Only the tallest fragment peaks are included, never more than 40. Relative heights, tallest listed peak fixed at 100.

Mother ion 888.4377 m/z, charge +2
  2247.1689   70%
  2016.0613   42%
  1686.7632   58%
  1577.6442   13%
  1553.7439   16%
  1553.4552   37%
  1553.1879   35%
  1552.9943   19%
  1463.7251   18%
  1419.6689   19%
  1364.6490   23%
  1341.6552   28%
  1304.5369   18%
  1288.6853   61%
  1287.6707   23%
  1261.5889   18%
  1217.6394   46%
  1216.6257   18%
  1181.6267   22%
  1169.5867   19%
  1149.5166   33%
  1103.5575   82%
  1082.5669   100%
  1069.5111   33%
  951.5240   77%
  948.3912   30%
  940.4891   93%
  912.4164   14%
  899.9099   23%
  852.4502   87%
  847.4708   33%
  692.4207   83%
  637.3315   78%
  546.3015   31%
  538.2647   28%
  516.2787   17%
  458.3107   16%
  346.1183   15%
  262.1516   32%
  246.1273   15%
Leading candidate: ALATSALSIFGDHQDVM 55%; alternatively none of these 45%
Neutral mass: 1774.861 Da
Explained peaks:
  2247.1689   70% ?
  2016.0613   42% ?
  1686.7632   58% ?
  1577.6442   13% ?
  1553.7439   16% ?
  1553.4552   37% ?
  1553.1879   35% ?
  1552.9943   19% ?
  1463.7251   18% ?
  1419.6689   19% y13
  1364.6490   23% ?
  1341.6552   28% ?
  1304.5369   18% ?
  1288.6853   61% ?
  1287.6707   23% ?
  1261.5889   18% y11
  1217.6394   46% ?
  1216.6257   18% ?
  1181.6267   22% ?
  1169.5867   19% ?
  1149.5166   33% ?
  1103.5575   82% ?
  1082.5669   100% ?
  1069.5111   33% ?
  951.5240   77% ?
  948.3912   30% y8
  940.4891   93% ?
  912.4164   14% ?
  899.9099   23% ?
  852.4502   87% ?
  847.4708   33% ?
  692.4207   83% ?
  637.3315   78% ?
  546.3015   31% ?
  538.2647   28% ?
  516.2787   17% ?
  458.3107   16% ?
  346.1183   15% ?
  262.1516   32% ?
  246.1273   15% ?

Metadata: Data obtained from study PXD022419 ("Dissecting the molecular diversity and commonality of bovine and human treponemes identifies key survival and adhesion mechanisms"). Conditions of this sample: organism: Treponema phagedenis; material: cell pellet. Proteolysis: trypsin. The measurements were made on Q Exactive.